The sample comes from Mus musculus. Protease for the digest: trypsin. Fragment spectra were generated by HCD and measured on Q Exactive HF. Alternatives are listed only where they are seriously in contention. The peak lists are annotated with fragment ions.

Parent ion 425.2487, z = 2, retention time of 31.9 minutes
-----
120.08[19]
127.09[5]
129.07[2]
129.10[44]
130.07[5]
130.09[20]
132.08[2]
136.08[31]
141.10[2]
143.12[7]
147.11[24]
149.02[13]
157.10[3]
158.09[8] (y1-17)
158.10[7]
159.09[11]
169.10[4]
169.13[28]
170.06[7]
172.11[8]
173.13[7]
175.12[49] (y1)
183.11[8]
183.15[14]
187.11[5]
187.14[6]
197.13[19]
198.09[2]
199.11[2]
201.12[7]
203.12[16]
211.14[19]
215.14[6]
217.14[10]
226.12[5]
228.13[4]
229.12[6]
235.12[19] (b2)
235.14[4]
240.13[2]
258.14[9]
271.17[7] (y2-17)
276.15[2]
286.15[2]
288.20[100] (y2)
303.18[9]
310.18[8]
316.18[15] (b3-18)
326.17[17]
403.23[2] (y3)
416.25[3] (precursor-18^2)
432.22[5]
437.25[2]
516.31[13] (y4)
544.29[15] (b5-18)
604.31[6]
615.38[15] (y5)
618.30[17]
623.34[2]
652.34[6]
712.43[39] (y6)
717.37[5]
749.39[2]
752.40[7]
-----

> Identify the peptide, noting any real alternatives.
HPVLDLR - 99%

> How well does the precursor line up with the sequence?
Calculated m/z 425.2507 implies an error of -4.7 ppm.

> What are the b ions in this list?
b2.

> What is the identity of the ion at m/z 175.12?
The ion observed at m/z 175.12 is y1. It represents the last residue (R), charge 1+.